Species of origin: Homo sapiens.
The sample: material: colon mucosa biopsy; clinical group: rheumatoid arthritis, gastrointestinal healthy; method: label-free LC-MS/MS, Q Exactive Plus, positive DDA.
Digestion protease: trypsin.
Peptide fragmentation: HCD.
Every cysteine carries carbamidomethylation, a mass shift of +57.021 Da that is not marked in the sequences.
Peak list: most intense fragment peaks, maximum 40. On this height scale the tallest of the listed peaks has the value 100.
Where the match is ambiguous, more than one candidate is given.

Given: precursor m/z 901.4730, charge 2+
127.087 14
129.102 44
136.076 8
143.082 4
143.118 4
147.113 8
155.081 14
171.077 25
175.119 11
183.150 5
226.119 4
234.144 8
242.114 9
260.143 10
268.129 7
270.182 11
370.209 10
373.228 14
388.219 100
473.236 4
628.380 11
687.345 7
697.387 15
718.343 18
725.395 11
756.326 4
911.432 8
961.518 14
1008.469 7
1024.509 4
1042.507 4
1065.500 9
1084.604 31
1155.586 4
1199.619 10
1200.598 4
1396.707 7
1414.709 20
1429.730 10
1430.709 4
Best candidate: MKLTEDPEKQTLPGSK - 99%
Mods: none
Chemical formula: C77H132N20O27S
Bond coverage: 8 of 15
Source protein: Nicotinate phosphoribosyltransferase (NAPRT, Q6XQN6)
Taxon: Homo sapiens
Measured neutral mass: 1800.931 Da
Assignments:
- 147.11: y1
- 234.14: y2
- 388.22: y4
- 1084.60: y10
- 1199.62: y11
- 1429.73: y13
- 260.14: b2
- 373.23: b3
- 718.34: b6
- 1200.60: b10
- 1414.71: b12
- 129.10: y1-H2O
- 370.21: y4-H2O
- 1396.71: b12-H2O
- 127.09: int PG-CO
- 155.08: int PG
- 242.11: int PGS
- 697.39: int PEKQTL